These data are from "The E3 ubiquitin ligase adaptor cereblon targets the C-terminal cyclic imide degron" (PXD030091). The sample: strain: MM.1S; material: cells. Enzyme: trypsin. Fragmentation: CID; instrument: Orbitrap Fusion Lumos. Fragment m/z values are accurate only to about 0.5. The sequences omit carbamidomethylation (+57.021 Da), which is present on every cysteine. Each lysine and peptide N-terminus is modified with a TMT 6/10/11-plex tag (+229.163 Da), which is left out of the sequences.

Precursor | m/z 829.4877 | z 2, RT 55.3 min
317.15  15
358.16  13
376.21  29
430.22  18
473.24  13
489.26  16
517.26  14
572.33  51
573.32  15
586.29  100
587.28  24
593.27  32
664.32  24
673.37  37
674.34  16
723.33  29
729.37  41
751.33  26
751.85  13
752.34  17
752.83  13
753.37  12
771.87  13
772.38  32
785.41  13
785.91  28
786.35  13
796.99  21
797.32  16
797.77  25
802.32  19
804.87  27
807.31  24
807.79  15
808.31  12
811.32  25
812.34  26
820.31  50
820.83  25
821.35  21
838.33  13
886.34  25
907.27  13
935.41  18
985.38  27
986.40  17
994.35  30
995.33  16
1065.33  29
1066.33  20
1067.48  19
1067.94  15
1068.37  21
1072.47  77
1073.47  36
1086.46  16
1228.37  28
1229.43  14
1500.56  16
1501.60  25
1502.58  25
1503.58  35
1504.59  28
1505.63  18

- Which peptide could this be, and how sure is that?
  {"GAIDHYVTPVK": "99%"}

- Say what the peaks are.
  b2 (358.16); y1 (376.21); y3 (572.33); y3 iso1 (573.32); b4 (586.29); b4 iso1 (587.28); y4 (673.37); y4 iso1 (674.34); b5 (723.33); y5 (772.38); parent-H2O++ (820.31); b6 (886.34); y6 (935.41); b7 (985.38); b7 iso1 (986.40); y7 (1072.47); y7 iso1 (1073.47); b8 (1086.46)

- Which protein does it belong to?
  Large ribosomal subunit protein uL16m (MRPL16, Q9NX20, Homo sapiens), residues 145 to 155; it is shared, with other genes numbering 1.

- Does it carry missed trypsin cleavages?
  Missed cleavages: none.